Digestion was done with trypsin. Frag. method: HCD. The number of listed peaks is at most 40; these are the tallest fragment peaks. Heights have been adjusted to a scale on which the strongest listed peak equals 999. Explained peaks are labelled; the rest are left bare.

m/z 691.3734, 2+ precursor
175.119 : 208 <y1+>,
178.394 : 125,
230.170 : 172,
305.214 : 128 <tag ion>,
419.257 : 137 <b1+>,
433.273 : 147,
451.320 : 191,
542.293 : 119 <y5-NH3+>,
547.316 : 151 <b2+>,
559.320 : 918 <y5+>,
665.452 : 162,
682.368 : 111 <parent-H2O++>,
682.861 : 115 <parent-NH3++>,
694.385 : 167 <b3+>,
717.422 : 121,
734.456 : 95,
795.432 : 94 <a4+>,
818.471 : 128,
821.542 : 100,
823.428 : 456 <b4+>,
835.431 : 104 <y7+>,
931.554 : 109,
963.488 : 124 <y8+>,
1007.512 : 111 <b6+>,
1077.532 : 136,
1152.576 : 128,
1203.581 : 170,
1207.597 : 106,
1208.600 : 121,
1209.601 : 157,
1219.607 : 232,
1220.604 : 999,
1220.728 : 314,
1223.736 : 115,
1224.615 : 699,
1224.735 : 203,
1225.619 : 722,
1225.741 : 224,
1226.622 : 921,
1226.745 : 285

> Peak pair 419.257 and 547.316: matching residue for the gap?
Gap of 128.059 observed, consistent with residue mass 128.059 for glutamine (Q).

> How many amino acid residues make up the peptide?
9 residues in total.

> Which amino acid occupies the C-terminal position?
Residue: arginine (R).

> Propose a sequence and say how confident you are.
(tmtpro)-NQFEPSISR - 99%

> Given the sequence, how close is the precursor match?
Since the calculated m/z is 691.3734, the error works out to 0.0 ppm.

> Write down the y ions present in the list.
y1, y5, y7 and y8.

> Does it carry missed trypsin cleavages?
Count: 0.

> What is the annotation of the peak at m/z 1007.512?
You are looking at b6+ at m/z 1007.512, which corresponds to the first 6 residues (NQFEPS), charge 1+.